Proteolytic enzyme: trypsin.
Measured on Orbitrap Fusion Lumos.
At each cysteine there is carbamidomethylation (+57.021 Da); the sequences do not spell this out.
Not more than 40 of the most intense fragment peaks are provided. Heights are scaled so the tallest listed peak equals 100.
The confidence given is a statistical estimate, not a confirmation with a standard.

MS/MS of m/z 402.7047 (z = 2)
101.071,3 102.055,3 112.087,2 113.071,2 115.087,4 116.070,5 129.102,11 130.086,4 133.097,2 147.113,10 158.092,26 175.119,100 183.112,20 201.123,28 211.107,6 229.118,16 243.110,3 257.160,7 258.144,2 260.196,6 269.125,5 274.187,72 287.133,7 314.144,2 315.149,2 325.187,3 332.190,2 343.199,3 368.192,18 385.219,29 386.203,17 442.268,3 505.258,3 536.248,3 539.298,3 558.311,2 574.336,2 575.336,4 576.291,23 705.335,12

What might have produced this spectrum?
VEAACVR
Conf.: secure, 98%

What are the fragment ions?
102.055 imm E; 112.087 imm R-NH3; 158.092 y1-NH3; 175.119 y1; 201.123 a2; 211.107 b2-H2O; 229.118 b2; 257.160 y2-NH3; 274.187 y2; 505.258 y4; 576.291 y5; 705.335 y6

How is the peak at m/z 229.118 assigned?
m/z 229.118 is labelled b2, which refers to the first 2 residues (VE), charge 1+.

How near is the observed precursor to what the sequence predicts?
The expected m/z is 402.7053, making the error -1.4 ppm.